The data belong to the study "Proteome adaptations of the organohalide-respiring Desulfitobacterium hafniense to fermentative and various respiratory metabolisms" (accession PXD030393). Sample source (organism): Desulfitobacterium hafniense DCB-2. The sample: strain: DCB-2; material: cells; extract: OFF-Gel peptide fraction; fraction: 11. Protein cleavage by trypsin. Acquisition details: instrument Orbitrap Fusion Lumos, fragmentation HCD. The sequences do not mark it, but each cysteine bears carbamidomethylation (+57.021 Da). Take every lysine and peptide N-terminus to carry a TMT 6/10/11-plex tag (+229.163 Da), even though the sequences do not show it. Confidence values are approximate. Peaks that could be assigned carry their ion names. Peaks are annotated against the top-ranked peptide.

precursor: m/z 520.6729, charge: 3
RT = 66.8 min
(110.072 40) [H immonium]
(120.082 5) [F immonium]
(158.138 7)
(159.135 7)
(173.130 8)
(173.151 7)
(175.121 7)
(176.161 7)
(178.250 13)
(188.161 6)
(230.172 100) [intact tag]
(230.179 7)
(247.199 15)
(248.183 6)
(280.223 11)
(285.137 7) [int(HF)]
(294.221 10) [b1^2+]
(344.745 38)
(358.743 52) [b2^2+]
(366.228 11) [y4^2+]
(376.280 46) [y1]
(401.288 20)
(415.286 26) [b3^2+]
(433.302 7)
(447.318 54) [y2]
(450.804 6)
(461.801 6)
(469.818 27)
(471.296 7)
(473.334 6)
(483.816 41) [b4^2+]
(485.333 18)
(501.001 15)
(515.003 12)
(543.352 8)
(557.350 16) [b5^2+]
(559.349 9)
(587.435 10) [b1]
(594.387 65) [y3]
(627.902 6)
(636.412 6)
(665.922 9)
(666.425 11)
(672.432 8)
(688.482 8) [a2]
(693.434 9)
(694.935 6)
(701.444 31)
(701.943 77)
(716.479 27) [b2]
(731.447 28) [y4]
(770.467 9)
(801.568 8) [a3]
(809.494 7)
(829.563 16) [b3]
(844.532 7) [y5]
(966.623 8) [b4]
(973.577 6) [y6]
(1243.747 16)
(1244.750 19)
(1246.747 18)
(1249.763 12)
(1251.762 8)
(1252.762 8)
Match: KEIHFAK
Certainty: high
Mass error: +10.6 ppm
Matched intensity: 52%
Bond coverage: 6 of 6
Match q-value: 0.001
Protein: Nuclease SbcCD subunit D (sbcD, B8FW37)
Protein positions: 262-268
Taxon: Desulfitobacterium hafniense
Measured neutral mass: 1558.997 Da